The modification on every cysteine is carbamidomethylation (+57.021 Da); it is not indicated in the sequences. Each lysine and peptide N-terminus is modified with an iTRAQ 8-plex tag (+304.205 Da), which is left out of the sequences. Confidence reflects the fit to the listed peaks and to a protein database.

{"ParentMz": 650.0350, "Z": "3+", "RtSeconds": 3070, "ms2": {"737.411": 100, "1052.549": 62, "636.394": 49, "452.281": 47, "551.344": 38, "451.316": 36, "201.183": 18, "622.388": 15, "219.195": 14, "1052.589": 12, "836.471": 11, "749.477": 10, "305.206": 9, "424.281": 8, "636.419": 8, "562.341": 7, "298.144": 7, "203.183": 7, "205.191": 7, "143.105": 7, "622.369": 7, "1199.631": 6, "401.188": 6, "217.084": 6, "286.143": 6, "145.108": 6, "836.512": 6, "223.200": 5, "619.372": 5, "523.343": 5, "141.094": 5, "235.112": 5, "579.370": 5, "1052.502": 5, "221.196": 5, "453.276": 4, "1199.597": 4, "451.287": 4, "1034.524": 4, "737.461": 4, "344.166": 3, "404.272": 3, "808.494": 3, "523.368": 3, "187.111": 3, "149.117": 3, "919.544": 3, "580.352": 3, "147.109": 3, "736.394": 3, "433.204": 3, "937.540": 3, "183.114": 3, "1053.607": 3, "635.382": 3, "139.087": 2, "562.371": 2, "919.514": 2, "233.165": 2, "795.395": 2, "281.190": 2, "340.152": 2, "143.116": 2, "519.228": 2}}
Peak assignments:
* 451.316 = y1 +K
* 579.370 = y2 +Q
* 636.394 = y3 +G
* 749.477 = y4 +L
* 452.281 = b1 +F
* 551.344 = b2 +V
* 622.388 = b3 +A
* 737.411 = b4 +D
* 836.471 = b5 +V
* 937.540 = b6 +T
* 1052.549 = b7 +D
* 1199.631 = b8 +F
* 562.341 = y2-NH3
* 619.372 = y3-NH3
* 919.514 = b6-H2O
* 1034.524 = b7-H2O
* 424.281 = a1
* 523.343 = a2
* 433.204 = int(DFLG)
What it could be:
1) FVADVTDFLGQK, confident
PTMs: only the fixed ones
Theoretical neutral mass: 1947.0927 Da
Cleavages seen: 11 of 11
Protein's organism: Felis catus
Measured neutral mass: 1947.083 Da

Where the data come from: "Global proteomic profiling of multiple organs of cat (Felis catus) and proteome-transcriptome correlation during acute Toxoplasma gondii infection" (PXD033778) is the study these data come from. Source species: Felis catus. Experimental condition: time: 7 days post-infection. For digestion, trypsin was used. The instrument in this experiment was TripleTOF 5600.